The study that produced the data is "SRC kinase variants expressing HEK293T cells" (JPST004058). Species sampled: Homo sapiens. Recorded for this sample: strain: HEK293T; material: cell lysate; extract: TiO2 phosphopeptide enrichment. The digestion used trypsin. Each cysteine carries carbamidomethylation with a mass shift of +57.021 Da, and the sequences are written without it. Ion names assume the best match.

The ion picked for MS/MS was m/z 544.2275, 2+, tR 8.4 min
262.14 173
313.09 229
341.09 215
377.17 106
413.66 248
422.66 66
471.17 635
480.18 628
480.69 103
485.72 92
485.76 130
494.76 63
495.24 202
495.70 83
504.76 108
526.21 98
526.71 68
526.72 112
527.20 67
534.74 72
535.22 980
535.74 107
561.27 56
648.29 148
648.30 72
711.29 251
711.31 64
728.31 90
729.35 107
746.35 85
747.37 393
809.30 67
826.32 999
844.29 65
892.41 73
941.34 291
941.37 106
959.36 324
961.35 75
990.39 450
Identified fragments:
mz,ion
826.32,b6
535.22,p-H2O 2+
471.17,b7 2+
990.39,y7
747.37,y6
941.34,b7
711.29,b5
413.66,b6 2+
313.09,a2
341.09,b2
495.24,p-H3PO4 2+
262.14,y2
648.29,y5
729.35,y6-H2O
377.17,y3
495.70,y7 2+
809.30,b6-NH3
Ranking:
1. PY(+79.97)VRDDDK 99%
Modified residues: phosphorylation on Y2
Molecular formula: C43H67N12O19P
Calculated monoisotopic mass: 1086.4383 Da
Precursor error: +2.0 ppm
Intensity explained: 67%
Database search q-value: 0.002
Organism: Homo sapiens
Measured neutral mass: 1086.440 Da